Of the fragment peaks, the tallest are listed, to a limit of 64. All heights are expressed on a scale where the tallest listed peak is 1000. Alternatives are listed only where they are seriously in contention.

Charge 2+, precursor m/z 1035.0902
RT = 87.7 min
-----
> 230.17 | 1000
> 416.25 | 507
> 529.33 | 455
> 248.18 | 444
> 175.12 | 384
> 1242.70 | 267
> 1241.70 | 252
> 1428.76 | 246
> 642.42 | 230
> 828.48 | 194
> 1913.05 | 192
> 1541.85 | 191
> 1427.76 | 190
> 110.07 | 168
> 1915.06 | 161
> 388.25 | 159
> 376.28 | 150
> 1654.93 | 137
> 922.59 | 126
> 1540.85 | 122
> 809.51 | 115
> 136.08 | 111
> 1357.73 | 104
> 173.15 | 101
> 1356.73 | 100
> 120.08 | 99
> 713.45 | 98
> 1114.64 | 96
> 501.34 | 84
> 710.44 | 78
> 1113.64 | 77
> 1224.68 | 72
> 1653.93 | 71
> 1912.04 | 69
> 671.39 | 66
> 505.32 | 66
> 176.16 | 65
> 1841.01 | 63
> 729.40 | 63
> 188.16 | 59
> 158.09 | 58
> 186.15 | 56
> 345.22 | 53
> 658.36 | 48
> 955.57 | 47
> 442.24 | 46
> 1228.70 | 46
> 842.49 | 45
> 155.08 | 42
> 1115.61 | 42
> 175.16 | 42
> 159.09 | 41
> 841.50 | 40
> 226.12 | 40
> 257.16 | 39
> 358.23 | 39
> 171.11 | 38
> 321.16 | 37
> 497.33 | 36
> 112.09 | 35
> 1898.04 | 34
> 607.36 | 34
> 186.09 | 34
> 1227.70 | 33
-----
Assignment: (tmt)-WLIADQGTLLAGAANAVR (confident, 99%)
Modified residues: a TMT 6/10/11-plex tag on the N-terminus; Monoisotopic mass: 2068.1632 Da; Error: +1.3 ppm; Explained intensity: 69%; Bond coverage: 12 of 17; Residues whose order the peaks leave open: G7-T8, G12-N15, A16-V17
Annotated peaks:
175.12 → y1
345.22 → y3
658.36 → y7
729.40 → y8
842.49 → y9
955.57 → y10
1113.64 → y12
1241.70 → y13
1356.73 → y14
1427.76 → y15
1540.85 → y16
1653.93 → y17
416.25 → b1
529.33 → b2
642.42 → b3
713.45 → b4
828.48 → b5
1227.70 → b9
158.09 → y1-NH3
257.16 → y2-NH3
442.24 → y4-NH3
1224.68 → y13-NH3
388.25 → a1
501.34 → a2
171.11 → int. AV
186.09 → int. QG
112.09 → imm R-NH3
159.09 → imm W
230.17 → intact tag
1114.64 → y12 iso1
1228.70 → b9 iso1
1242.70 → y13 iso1
1357.73 → y14 iso1
1428.76 → y15 iso1
1541.85 → y16 iso1
1654.93 → y17 iso1

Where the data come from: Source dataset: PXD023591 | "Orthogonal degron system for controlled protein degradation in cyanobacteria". Taxon: Synechococcus elongatus PCC 7942 = FACHB-805. Acetone precipitation, TFE-assisted reduction/alkylation, trypsin/LysC digestion, C18 StageTip cleanup, TMT labelling and pooling; nanoLC C18 125-min gradient on Q Exactive HF-X, top-15 HCD DDA. Experimental condition: strain: PCC 7942; method: TMT labelling, nanoLC-MS/MS Q Exactive HF-X, HCD DDA; mixed conditions: uninduced, 2 h induced, 4 h induced degron system (3 replicates each). The digesting enzyme was trypsin.